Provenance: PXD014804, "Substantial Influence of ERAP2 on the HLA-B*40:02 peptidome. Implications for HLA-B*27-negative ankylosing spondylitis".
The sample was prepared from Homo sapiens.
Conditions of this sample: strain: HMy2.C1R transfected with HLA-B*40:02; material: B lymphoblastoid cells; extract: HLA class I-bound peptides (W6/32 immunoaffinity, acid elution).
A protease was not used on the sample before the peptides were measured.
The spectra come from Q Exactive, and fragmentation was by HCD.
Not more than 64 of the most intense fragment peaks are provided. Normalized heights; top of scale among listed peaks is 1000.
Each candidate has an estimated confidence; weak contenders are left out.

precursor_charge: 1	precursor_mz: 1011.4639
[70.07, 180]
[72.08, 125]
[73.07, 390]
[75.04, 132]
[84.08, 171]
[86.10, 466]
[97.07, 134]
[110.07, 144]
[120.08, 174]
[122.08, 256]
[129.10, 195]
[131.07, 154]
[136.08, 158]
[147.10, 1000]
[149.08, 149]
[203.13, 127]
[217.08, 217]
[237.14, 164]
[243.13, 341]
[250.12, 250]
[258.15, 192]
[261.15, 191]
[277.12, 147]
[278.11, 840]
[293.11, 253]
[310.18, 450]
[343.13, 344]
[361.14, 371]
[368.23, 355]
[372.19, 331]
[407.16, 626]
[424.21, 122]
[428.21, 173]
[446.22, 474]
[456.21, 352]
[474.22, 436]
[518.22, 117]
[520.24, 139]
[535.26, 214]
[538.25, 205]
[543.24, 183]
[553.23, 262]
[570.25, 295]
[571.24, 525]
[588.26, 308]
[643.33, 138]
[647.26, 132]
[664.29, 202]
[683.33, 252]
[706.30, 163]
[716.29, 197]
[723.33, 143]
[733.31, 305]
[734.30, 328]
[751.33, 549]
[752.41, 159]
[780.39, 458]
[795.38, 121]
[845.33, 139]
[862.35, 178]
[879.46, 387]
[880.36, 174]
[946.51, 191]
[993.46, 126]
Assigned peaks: [(261.15, "y2 +EI"), (424.21, "y3 +Y"), (538.25, "y4 +N"), (795.38, "y7 +SGI"), (217.08, "b2 +SE"), (361.14, "b4 +SG"), (474.22, "b5 +I"), (588.26, "b6 +N"), (751.33, "b7 +Y"), (880.36, "b8 +E"), (243.13, "y2-H2O"), (520.24, "y4-H2O"), (343.13, "b4-H2O"), (456.21, "b5-H2O"), (570.25, "b6-H2O"), (571.24, "b6-NH3"), (733.31, "b7-H2O"), (734.30, "b7-NH3"), (862.35, "b8-H2O"), (446.22, "a5"), (723.33, "a7"), (993.46, "p-H2O"), (258.15, "int SGI"), (372.19, "int SGIN"), (407.16, "int NYE"), (86.10, "imm L/I"), (136.08, "imm Y")]
Possible peptides:
1. SESGINYEI 0.99
Modifications: none; Elemental formula: C43H66N10O18; Calculated mass: 1010.4557 Da; Mass error: +1.0 ppm; Bonds covered: 6 of 8; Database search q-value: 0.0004; From protein: Dolichol-phosphate mannosyltransferase subunit 1 (DPM1, O60762); Neutral mass: 1010.457 Da